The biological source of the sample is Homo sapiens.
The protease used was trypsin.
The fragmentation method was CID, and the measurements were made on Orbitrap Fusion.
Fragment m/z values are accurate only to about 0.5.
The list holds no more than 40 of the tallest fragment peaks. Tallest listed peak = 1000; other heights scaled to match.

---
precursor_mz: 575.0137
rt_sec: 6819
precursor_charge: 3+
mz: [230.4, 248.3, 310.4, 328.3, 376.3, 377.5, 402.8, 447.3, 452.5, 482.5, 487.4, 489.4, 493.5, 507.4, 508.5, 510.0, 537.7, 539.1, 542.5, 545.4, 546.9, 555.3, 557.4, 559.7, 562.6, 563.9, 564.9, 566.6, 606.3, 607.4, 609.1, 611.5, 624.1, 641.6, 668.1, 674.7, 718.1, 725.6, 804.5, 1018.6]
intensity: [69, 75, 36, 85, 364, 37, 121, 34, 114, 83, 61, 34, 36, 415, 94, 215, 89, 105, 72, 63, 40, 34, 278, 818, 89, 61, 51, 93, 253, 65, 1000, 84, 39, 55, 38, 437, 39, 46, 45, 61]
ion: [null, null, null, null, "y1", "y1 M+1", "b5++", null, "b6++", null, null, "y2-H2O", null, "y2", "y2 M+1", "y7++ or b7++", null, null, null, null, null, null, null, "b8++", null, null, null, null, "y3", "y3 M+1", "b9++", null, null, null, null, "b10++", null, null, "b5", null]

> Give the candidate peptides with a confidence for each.
- (tmt)-TFK(ac)GVVDVVMK(tmt)	very high

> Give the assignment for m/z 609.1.
The peak at m/z 609.1 belongs to b9++, i.e. the first 9 residues (TFKGVVDVV), charge 2+.

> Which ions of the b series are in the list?
b5, b6, b8, b9 and b10.

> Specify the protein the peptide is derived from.
Ribosome-releasing factor 2, mitochondrial (GFM2, Q969S9), residues 231 to 241.